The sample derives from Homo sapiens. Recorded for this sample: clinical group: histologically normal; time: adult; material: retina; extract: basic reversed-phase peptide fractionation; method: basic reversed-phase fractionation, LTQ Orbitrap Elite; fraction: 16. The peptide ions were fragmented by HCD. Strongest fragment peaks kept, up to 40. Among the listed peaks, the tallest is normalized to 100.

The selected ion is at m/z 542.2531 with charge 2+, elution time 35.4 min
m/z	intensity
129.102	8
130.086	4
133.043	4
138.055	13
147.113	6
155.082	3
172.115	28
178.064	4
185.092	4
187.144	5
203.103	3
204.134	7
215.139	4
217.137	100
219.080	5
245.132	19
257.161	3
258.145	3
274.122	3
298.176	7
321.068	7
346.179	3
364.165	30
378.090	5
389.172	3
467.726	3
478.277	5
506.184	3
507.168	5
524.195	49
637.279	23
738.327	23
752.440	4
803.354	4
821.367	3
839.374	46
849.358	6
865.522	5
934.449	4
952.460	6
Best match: MLTTIC(+57.02)C(+57.02)GK, very high
Chemical formula: C43H78N12O14S3
Mass error: -0.6 ppm
Species: Homo sapiens
Precursor neutral mass: 1082.492 Da
Residues the ladder does not order: none
Peak annotations: {"217.137": "a2", "524.195": "y4", "839.374": "y7", "364.165": "y3", "637.279": "y5", "738.327": "y6", "245.132": "b2", "129.102": "y1-H2O", "204.134": "y2", "321.068": "int. C(+57.02)C(+57.02)", "952.460": "y8", "147.113": "y1", "378.090": "int. C(+57.02)C(+57.02)G", "507.168": "y4-NH3", "187.144": "int. LT-CO", "133.043": "immonium C(cam)", "215.139": "int. LT", "934.449": "y8-H2O", "185.092": "int. TT-H2O", "130.086": "y1-NH3", "506.184": "y4-H2O", "346.179": "b3", "821.367": "y7-H2O", "467.726": "y8-H2O 2+", "274.122": "int. IC(+57.02)", "203.103": "int. TT"}